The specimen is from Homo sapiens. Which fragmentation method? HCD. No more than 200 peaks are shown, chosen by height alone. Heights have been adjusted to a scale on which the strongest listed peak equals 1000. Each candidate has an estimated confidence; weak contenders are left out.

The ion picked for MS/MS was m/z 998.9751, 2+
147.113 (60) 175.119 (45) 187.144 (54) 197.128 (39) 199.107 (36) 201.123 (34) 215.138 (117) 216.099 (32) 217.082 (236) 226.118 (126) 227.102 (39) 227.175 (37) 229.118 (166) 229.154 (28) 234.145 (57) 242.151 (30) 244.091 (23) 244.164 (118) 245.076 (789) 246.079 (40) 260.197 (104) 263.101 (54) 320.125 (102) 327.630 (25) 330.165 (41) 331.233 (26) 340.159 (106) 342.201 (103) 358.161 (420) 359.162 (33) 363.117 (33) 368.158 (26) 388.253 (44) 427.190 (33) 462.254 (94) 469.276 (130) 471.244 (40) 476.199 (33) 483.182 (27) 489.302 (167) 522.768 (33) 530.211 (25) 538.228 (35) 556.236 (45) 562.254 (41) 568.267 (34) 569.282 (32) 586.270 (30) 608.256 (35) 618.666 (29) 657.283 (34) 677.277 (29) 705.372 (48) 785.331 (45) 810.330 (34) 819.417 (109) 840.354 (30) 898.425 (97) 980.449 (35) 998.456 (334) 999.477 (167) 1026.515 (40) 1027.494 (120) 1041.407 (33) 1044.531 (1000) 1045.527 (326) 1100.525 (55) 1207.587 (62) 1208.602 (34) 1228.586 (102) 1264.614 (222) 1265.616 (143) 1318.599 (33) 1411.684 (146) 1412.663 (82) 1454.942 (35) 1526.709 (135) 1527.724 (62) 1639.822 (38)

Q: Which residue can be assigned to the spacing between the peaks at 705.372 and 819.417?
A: The difference is 114.045, which corresponds to asparagine (N), residue mass 114.043.

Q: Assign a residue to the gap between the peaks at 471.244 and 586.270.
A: The separation is 115.026, consistent with aspartate (D) at residue mass 115.027.

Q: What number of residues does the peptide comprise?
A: It contains 18 residues.

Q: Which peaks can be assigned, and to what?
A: y10 = 1044.531 | b2 = 245.076 | b3 = 358.161 | y10+i = 1045.527 | a2 = 217.082 | y12 = 1264.614 | y5 = 489.302 | int(LD) = 229.118 | y13 = 1411.684 | y12+i = 1265.616 | y14 = 1526.709 | int(PQ) = 226.118 | y10-NH3 = 1027.494 | y8 = 819.417 | int(PQN) = 340.159 | y2 = 260.197 | int(ILD) = 342.201 | int(DFG) = 320.125 | y14+i = 1527.724 | y11 = 1207.587 | y1 = 147.113 | int(DF) = 263.101 | y7 = 705.372 | int(PQNSE) = 556.236 | y4 = 388.253 | a3 = 330.165 | y10-H2O = 1026.515 | b2+i = 246.079 | b4 = 471.244 | int(IL) = 227.175 | int(LD-CO) = 201.123 | int(PQNSET) = 657.283 | y10^2 = 522.768 | b3+i = 359.162 | int(PQNS) = 427.190 | b5 = 586.270 | int(GAL) = 242.151 | int(FGY) = 368.158 | y3 = 331.233

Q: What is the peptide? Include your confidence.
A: DEILDFGYPQNSETGALK
Assignment confidence: very high, 99%